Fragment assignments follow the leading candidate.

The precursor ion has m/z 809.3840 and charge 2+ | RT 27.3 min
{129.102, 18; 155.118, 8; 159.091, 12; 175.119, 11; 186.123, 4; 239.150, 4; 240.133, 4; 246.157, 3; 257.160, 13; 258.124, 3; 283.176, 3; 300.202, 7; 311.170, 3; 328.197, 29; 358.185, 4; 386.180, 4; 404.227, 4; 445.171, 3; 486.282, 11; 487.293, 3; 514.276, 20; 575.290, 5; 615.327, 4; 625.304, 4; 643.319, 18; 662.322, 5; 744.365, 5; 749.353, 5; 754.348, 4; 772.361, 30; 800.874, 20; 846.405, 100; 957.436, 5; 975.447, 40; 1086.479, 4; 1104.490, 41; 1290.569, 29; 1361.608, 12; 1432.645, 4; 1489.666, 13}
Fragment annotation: 159.091 imm. W; 175.119 y1; 186.123 b2; 239.150 b3-H2O; 240.133 b3-NH3; 246.157 y2; 257.160 b3; 258.124 internal AW; 300.202 a4; 311.170 b4-NH3; 328.197 b4; 386.180 internal GAAW; 404.227 y4; 445.171 internal WEE; 486.282 a5; 514.276 b5; 575.290 y6; 615.327 a6; 625.304 b6-H2O; 643.319 b6; 662.322 y7; 744.365 a7; 749.353 y8; 754.348 b7-H2O; 772.361 b7; 800.874 precursor-NH3++; 846.405 y9; 957.436 y10-H2O; 975.447 y10; 1086.479 y11-H2O; 1104.490 y11; 1290.569 y12; 1361.608 y13; 1432.645 y14; 1489.666 y15
Leading candidate: KGAAWEEPSSGNGTAR
Assignment confidence: 0.99
Close rivals: none
Chemical formula: C67H104N22O25 | Monoisotopic mass: 1616.7543 Da | Bond coverage: 13 of 15 | From protein: Protein RCC2 (Rcc2, Q8BK67) | Organism: Mus musculus | Precursor neutral mass: 1616.753 Da | Residues the ladder does not order: G11-N12, G13-T14

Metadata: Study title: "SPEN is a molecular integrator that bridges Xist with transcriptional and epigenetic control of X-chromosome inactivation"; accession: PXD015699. Sample species: Mus musculus. Experimental condition: material: nuclear extract; extract: GFP-trap immunoprecipitate. Digestion of the proteins employed trypsin. Spectra from Q Exactive HF-X, fragmentation method HCD.